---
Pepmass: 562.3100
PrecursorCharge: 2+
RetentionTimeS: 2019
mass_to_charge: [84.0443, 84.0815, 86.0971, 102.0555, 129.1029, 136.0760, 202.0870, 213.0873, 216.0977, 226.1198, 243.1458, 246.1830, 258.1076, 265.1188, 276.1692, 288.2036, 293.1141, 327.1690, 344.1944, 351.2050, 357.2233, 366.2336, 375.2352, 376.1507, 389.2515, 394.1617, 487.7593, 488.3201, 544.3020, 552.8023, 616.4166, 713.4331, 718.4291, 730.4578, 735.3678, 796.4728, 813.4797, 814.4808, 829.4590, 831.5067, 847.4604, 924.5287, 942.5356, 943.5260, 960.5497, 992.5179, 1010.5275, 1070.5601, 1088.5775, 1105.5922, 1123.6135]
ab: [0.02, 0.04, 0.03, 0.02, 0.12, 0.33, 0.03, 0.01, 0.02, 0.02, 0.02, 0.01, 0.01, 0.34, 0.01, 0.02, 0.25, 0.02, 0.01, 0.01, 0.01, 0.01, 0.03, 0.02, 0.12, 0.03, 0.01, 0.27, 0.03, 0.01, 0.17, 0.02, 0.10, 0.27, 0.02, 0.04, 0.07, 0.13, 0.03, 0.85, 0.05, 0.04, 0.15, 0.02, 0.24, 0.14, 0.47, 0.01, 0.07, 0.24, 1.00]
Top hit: YETNKVTRI (99%)
Mods: none; Formula: C49H82N14O16; Calculated mass: 1122.6033 Da; Mass error: +1.9 ppm; Bond coverage: 8 of 8; Taxon: Homo sapiens; Order not fixed by the main ion series: none
Fragment assignments: p at 1123.6135; y7 at 831.5067; a2 at 265.1188; immonium Y at 136.0760; y4 at 488.3201; y6 at 730.4578; b2 at 293.1141; y8 at 960.5497; y5 at 616.4166; y8-H2O at 942.5356; b8 at 992.5179; y7-NH3 at 814.4808; y3 at 389.2515; immonium K-NH3 at 84.0815; b3 at 394.1617; immonium L/I at 86.0971; y8-NH3 at 943.5260; int TN at 216.0977; b6 at 735.3678; y2 at 288.2036; immonium E at 102.0555; y6-NH3 at 713.4331; b3-H2O at 376.1507; immonium E-H2O at 84.0443; int NK at 243.1458; b8-H2O 2+ at 487.7593; y6-NH3 2+ at 357.2233; int TNK at 344.1944

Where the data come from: Taxonomy: Homo sapiens. The sample: extract: MHC class I immunoprecipitated peptides. Digestion protocol: none (no protease). What were the spectra measured on? orbitrap.